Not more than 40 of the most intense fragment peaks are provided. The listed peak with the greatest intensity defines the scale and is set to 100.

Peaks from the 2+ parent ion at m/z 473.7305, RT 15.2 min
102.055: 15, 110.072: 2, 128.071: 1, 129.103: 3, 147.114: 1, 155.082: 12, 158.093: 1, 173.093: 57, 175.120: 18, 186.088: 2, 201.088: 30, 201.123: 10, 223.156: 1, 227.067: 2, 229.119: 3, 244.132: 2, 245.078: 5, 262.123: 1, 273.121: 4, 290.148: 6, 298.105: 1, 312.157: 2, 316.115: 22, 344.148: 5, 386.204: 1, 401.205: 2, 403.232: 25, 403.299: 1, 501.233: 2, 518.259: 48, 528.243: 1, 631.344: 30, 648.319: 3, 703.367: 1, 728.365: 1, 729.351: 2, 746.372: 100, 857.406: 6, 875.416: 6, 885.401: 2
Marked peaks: y1 (175.120); y2 (290.148); y3 (403.232); y4 (518.259); y5 (631.344); y6 (746.372); y7 (875.416); b2 (201.088); b3 (316.115); y1-NH3 (158.093); y2-NH3 (273.121); y3-NH3 (386.204); y4-NH3 (501.233); y6-H2O (728.365); y6-NH3 (729.351); y7-H2O (857.406); b3-H2O (298.105); a2 (173.093); int(DI-CO) (201.123); int(ED-H2O) (227.067); int(DI) (229.119); int(ED) (245.078); int(DID) (344.148); imm E (102.055)
Assignment: AEDIDIDR
Estimated confidence: 0.99
Modified residues: none
Calculated mass: 945.4403 Da
Error: +6.4 ppm
Backbone bonds with an ion: 7 of 7
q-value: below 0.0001
Protein: ATP synthase epsilon chain (atpC, Q72E05)
Measured neutral mass: 945.446 Da

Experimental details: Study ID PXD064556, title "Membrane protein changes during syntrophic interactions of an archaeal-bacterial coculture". The study's record names Nitratidesulfovibrio vulgaris str. Hildenborough and Methanococcus maripaludis S2. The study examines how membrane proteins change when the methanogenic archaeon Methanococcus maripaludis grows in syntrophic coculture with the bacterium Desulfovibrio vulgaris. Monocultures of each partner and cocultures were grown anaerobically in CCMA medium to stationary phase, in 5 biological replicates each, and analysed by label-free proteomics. Conditions of this sample: material: whole cells; medium: CCMA medium, anaerobic, 37 °C; time: stationary phase. The proteins had been digested by trypsin. Instrument = Orbitrap Exploris 480; fragmentation = HCD.